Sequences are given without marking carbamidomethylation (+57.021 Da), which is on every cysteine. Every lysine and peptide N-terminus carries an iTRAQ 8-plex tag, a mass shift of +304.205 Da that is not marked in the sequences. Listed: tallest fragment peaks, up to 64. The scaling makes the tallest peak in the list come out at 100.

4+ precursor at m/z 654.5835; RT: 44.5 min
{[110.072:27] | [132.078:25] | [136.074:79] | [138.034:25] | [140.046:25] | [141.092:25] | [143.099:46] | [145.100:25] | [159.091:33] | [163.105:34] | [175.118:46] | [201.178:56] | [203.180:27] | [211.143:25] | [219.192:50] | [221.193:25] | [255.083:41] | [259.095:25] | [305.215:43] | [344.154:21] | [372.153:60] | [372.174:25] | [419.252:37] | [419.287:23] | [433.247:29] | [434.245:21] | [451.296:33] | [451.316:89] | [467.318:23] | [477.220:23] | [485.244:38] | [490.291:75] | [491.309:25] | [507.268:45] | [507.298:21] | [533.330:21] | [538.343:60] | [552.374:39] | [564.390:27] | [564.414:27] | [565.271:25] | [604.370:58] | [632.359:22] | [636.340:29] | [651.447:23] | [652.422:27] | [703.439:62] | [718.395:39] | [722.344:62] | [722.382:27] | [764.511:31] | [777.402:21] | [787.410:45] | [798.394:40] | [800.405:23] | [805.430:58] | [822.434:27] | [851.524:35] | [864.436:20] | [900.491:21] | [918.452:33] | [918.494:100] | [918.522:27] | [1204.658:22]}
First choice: NALDSLQSAFSMQPVGSQFQR [strong]
Modified residues: only the fixed ones; Formula: C106[13C]7H179N32[15N]O36S; Monoisotopic mass: 2614.3116 Da; Backbone bonds with an ion: 9 of 20
Ion assignments: y1 (175.118); b1 (419.252); b2 (490.291); b4 (718.395); y6 (722.344); b5-H2O (787.410); b5 (805.430); y8 (918.494); b6 (918.522); b9 (1204.658)

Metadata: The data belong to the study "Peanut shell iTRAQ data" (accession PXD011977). The sample was obtained from Arachis hypogaea. Sample conditions: run type: fraction series; material: shell; extract: high-pH reversed-phase peptide fraction; itraq channels: mixed treatment conditions. Digest: trypsin. Acquired on TripleTOF 5600.